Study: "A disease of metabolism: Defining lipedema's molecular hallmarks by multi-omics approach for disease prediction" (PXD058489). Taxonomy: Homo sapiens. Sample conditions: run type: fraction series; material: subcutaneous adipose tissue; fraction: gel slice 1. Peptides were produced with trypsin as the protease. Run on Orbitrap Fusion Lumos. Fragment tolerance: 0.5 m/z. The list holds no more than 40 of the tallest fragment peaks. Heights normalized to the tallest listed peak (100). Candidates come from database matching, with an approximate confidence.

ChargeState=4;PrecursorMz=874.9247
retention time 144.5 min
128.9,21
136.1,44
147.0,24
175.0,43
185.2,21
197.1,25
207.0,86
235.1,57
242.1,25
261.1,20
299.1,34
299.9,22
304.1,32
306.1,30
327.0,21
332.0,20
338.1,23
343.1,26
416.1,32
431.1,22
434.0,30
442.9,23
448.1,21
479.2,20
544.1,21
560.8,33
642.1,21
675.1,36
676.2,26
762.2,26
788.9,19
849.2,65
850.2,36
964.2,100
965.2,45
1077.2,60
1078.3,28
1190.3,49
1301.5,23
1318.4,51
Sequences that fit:
#1 SFAAGIQALGGTNINDAM(+15.99)LM(+15.99)AVQLLDSSNQEER	0.90
Elemental formula: C145H238N42O54S2
Theoretical neutral mass: 3495.6610 Da
Mass error: +2.5 ppm
Share of listed intensity explained: 64%
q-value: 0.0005
Source protein: Inter-alpha-trypsin inhibitor heavy chain H4 (ITIH4, Q14624)
Protein positions: 339-371
Taxon: Homo sapiens
Observed mass: 3495.670 Da
Identified fragments:
128.9,21 ?
136.1,44 ?
147.0,24 ?
175.0,43 y1
185.2,21 ?
197.1,25 ?
207.0,86 a2
235.1,57 b2
242.1,25 ?
261.1,20 ?
299.1,34 ?
299.9,22 ?
304.1,32 y2
306.1,30 b3
327.0,21 ?
332.0,20 ?
338.1,23 y5^2 or b7^2
343.1,26 ?
416.1,32 b5-H2O or y3-NH3
431.1,22 ?
434.0,30 b5
442.9,23 ?
448.1,21 ?
479.2,20 ?
544.1,21 y4-NH3
560.8,33 ?
642.1,21 ?
675.1,36 y5 or b7
676.2,26 ?
762.2,26 y6
788.9,19 ?
849.2,65 y7
850.2,36 y7 M+1
964.2,100 y8
965.2,45 y8 M+1
1077.2,60 y9
1078.3,28 y9 M+1
1190.3,49 y10
1301.5,23 b14
1318.4,51 y11